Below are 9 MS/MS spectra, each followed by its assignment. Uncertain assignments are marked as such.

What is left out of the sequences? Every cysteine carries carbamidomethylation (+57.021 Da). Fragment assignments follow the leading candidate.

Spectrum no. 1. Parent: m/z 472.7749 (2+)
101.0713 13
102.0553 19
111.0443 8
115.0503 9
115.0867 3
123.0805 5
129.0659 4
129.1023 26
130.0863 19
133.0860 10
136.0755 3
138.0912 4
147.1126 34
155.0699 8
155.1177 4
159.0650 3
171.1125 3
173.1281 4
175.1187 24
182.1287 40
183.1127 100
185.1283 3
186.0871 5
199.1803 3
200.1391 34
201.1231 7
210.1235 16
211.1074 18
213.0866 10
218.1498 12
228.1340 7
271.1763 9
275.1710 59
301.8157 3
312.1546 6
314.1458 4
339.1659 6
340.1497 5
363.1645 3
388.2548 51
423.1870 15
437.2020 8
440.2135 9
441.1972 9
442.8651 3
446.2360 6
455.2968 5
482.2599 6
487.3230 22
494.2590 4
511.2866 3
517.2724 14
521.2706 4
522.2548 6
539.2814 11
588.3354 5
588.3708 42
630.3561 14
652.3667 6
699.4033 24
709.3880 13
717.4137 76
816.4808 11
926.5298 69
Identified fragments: y1 (147.1126) | y2 (218.1498) | y3 (275.1710) | y4 (388.2548) | y5 (487.3230) | y6 (588.3708) | y7 (717.4137) | y8 (816.4808) | b2 (228.1340) | y1-H2O (129.1023) | y1-NH3 (130.0863) | y2-NH3 (201.1231) | y7-H2O (699.4033) | b2-H2O (210.1235) | b2-NH3 (211.1074) | b3-H2O (339.1659) | b3-NH3 (340.1497) | b4-H2O (440.2135) | b4-NH3 (441.1972) | b5-H2O (539.2814) | b6-H2O (652.3667) | b7-H2O (709.3880) | a1 (101.0713) | a2 (200.1391) | int. GA (129.0659) | int. LG (171.1125) | imm E (102.0553)
Best candidate: QVETVLGAK [99%]
Elemental formula: C41H73N11O14; Calculated mass: 943.5338 Da; Matched intensity: 56%; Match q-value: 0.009

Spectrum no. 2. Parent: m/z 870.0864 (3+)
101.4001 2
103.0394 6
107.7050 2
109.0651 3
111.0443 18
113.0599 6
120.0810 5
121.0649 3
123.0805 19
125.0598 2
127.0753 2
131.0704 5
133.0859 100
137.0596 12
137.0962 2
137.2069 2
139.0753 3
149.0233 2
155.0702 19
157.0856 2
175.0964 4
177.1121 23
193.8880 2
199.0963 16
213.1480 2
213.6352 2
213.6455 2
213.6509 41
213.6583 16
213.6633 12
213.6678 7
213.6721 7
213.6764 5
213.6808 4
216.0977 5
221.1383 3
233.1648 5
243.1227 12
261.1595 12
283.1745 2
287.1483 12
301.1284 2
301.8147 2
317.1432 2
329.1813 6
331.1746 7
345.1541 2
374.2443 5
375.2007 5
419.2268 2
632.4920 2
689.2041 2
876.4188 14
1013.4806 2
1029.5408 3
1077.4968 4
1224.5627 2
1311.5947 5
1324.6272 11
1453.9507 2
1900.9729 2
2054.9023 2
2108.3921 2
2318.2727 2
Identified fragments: y7 (876.4188) | y8 (1013.4806) | y11 (1324.6272) | b2 (261.1595) | b3 (374.2443) | a2 (233.1648) | imm F (120.0810)
Best candidate: FLLASTSEVYGDPDVHPQPESYR with an M+1 precursor [60%]

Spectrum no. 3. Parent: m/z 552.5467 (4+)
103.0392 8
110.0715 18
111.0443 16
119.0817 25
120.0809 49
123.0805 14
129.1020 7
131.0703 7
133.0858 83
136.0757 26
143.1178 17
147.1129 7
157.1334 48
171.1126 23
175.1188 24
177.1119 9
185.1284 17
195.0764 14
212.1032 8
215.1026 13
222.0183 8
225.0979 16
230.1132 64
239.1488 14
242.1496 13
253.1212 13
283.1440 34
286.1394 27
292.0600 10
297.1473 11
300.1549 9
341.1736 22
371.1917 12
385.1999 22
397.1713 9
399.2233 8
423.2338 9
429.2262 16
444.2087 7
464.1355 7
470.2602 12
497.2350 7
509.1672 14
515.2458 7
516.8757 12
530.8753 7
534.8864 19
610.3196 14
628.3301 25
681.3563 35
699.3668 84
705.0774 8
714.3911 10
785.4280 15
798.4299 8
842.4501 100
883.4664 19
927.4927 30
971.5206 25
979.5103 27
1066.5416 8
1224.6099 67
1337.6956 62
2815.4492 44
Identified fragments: y1 (175.1188) | y3 (423.2338) | y5 (714.3911) | y6 (785.4280) | y7 (842.4501) | y8 (979.5103) | y9 (1066.5416) | y11 (1224.6099) | y12 (1337.6956) | b2 (230.1132) | b4 (444.2087) | b5 (515.2458) | b6 (628.3301) | b7 (699.3668) | b8 (798.4299) | b2-H2O (212.1032) | b5-H2O (497.2350) | b6-H2O (610.3196) | b7-H2O (681.3563) | b18-H2O 2+ (883.4664) | int. AV-CO (143.1178) | int. AL-CO (157.1334) | int. AV (171.1126) | int. AL (185.1284) | int. VD (215.1026) | int. SH (225.0979) | int. AVA (242.1496) | int. VDA (286.1394) | int. DAL (300.1549) | int. DALA (371.1917) | int. VDAL (399.2233) | imm H (110.0715) | imm F (120.0809) | imm Y (136.0757)
Best candidate: TQVDALAVAIGTSHGAYKFTR with an M+1 precursor [99%]
Elemental formula: C98H156N28O30; Calculated mass: 2205.1542 Da; Matched intensity: 63%; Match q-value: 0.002

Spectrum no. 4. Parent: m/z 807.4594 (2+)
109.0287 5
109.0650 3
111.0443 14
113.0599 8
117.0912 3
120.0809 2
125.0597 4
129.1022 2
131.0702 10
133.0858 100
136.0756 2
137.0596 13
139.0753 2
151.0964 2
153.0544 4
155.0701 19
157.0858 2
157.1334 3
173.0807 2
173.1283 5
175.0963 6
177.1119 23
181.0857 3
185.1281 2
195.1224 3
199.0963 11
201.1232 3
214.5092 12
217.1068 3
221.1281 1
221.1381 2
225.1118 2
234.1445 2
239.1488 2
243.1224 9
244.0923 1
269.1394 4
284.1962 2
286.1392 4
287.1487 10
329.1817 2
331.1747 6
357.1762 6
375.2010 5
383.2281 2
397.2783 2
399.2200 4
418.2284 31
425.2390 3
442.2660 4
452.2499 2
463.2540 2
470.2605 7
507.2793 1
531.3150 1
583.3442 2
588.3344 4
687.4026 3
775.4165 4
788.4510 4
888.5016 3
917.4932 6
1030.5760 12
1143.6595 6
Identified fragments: y2 (234.1445) | y4 (418.2284) | y5 (531.3150) | y6 (588.3344) | y7 (687.4026) | y8 (788.4510) | y9 (917.4932) | y10 (1030.5760) | y11 (1143.6595) | b2 (185.1281) | b4 (357.1762) | b5 (470.2605) | b6 (583.3442) | y1-H2O (129.1022) | y10-NH3 2+ (507.2793) | b5-H2O (452.2499) | a2 (157.1334) | a4 (329.1817) | a5 (442.2660) | int. ADG (244.0923) | int. GLI (284.1962) | int. DGL (286.1392) | int. GLII (397.2783) | int. DGLI (399.2200)
Best candidate: LADGLIIETVGIPSSK with an M+1 precursor [99%]
Elemental formula: C72H125N17O24; Calculated mass: 1611.9083 Da; Matched intensity: 26%; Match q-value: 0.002

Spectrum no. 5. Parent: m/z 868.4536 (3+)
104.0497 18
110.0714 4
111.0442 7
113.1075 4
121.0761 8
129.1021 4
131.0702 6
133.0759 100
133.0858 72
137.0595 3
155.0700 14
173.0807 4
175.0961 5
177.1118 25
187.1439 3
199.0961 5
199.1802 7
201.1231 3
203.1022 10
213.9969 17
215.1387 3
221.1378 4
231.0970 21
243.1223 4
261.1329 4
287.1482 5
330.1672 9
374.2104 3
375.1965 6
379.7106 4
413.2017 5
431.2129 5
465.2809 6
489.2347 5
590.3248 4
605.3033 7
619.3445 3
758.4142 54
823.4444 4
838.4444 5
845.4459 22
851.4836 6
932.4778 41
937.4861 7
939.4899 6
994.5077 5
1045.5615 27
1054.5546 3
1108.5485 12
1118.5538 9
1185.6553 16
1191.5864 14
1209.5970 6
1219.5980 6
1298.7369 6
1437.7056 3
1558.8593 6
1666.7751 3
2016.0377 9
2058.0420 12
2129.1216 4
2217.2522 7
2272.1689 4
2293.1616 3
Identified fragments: y5 (619.3445) | y10 (1118.5538) | y11 (1219.5980) | b2 (231.0970) | b3 (330.1672) | b4 (431.2129) | y1-H2O (129.1021) | y10-CH4SO (1054.5546) | y13-H2O (1437.7056) | b4-H2O (413.2017) | a2 (203.1022) | imm H (110.0714)
Best candidate: TEVTLPYDIIHVTPPM[Oxidation]SAPDFIK with an M+3 precursor [85%]
Elemental formula: C120H186N26O36S; Calculated mass: 2599.3244 Da; Matched intensity: 11%

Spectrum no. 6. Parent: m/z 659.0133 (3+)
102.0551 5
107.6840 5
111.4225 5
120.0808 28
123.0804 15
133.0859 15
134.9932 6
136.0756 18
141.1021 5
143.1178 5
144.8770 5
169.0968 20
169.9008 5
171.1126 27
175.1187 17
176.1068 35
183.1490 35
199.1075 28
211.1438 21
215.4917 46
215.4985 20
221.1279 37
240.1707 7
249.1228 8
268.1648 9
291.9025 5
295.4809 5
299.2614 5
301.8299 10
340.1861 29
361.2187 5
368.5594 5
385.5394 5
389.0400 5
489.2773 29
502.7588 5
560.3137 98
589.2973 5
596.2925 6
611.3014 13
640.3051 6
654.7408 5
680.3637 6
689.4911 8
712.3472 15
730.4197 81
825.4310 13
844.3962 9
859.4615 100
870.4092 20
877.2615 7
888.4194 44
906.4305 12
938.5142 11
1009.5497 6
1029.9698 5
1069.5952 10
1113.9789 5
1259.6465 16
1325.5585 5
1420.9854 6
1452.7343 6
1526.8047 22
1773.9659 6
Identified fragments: y1 (175.1187) | y5 (611.3014) | y6 (712.3472) | y7 (825.4310) | y8 (938.5142) | y9 (1009.5497) | y11 (1259.6465) | y14 (1526.8047) | b2 (249.1228) | a2 (221.1279) | imm F (120.0808) | imm Y (136.0756)
Best candidate: FTPTPAVSYAILTHNQGR with an M+2 precursor [99%]
Elemental formula: C89H137N25O26; Calculated mass: 1972.0167 Da; Matched intensity: 19%; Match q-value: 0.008

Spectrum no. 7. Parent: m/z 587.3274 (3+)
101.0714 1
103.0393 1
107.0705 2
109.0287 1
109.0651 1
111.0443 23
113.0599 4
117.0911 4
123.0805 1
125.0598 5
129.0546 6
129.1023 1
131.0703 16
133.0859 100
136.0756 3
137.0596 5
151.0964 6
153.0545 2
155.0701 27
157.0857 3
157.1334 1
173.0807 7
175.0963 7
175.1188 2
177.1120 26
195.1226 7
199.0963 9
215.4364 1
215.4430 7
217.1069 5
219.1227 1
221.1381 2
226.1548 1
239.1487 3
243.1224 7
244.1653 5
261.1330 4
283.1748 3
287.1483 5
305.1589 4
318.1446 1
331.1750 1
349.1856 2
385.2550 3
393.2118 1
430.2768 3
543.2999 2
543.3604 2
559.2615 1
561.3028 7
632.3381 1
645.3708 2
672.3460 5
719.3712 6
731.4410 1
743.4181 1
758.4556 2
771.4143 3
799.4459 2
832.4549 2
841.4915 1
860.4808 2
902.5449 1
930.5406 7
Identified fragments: y1 (175.1188) | y4 (430.2768) | y5 (543.3604) | y7 (731.4410) | y8 (860.4808) | b4 (559.2615) | b5 (672.3460) | b6 (771.4143) | a6 (743.4181) | imm Q (101.0714)
Best candidate: SRWELVQESTLALAR with an M+1 precursor [85%]
Elemental formula: C77H127N23O24; Calculated mass: 1757.9424 Da; Matched intensity: 6%; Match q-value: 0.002

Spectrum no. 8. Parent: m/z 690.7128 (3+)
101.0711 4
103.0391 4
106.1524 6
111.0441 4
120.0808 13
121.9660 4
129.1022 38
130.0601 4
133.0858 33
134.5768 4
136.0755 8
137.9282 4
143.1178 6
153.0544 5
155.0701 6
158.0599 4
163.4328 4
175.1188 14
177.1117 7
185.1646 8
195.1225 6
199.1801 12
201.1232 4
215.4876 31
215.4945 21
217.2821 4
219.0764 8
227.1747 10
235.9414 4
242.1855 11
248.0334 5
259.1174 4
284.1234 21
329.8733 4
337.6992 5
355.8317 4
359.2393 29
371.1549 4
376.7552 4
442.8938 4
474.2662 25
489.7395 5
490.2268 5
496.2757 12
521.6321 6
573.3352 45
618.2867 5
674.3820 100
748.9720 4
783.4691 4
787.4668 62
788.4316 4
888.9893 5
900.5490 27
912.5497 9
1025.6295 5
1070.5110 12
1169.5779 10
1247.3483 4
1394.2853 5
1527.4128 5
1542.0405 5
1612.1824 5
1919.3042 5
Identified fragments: y1 (175.1188) | y3 (359.2393) | y4 (474.2662) | y5 (573.3352) | y6 (674.3820) | y7 (787.4668) | y8 (900.5490) | b2 (242.1855) | b11 (1070.5110) | b12 (1169.5779) | int. LL-CO (199.1801) | int. TV (201.1232) | int. LL (227.1747) | int. PAD (284.1234) | int. SPAD (371.1549) | int. PADVL (496.2757)
Best candidate: IKSEGANSPADVLLTVDLAR with an M+1 precursor [90%]
Elemental formula: C89H153N25O31; Calculated mass: 2068.1164 Da; Matched intensity: 53%; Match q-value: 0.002

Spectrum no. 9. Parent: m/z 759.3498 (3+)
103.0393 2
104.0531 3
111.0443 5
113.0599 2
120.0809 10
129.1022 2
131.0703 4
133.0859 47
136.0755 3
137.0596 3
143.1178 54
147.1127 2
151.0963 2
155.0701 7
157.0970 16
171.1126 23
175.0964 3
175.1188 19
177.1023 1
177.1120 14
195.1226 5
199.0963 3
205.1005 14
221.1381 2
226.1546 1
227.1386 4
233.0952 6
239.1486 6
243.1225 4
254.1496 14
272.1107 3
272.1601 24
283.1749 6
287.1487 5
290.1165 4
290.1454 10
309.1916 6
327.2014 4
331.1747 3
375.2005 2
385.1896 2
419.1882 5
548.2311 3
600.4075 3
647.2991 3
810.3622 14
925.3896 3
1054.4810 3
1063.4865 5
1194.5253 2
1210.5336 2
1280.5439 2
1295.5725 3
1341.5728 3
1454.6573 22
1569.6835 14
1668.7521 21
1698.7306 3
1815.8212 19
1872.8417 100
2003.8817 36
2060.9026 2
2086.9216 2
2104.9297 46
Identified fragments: y1 (175.1188) | y2 (290.1454) | y3 (419.1882) | y4 (548.2311) | y5 (647.2991) | y6 (810.3622) | y7 (925.3896) | y9 (1210.5336) | y10 (1341.5728) | y11 (1454.6573) | y12 (1569.6835) | y13 (1668.7521) | y14 (1815.8212) | y15 (1872.8417) | y16 (2003.8817) | y17 (2104.9297) | b2 (171.1126) | b3 (272.1601) | y17-H2O (2086.9216) | b3-H2O (254.1496) | b4-H2O (385.1896) | a2 (143.1178) | int. TM-CO (205.1005) | int. TM (233.0952) | int. TMG (290.1165) | imm M (104.0531) | imm F (120.0809) | imm Y (136.0755)
Best candidate: GITMGFVDLMREDYVEEDR with an M+1 precursor [99%]
Elemental formula: C97H151N25O34S2; Calculated mass: 2274.0297 Da; Matched intensity: 72%; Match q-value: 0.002

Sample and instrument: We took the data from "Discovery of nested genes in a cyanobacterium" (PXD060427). Sample from Synechocystis sp. PCC 6803. The study combined ribosome profiling and deep proteomics to identify nested genes in the cyanobacterium Synechocystis sp. PCC 6803. FLAG-tagged proteins, including nested-gene products and their host-gene products, with sfGFP-FLAG as control, were expressed from a rhamnose-inducible plasmid and subjected to anti-FLAG co-immunoprecipitation in triplicate. Protein cleavage by trypsin. The instrument used was Q Exactive HF. Multiply charged fragments may be listed at their singly charged m/z, since the data were charge-deconvoluted.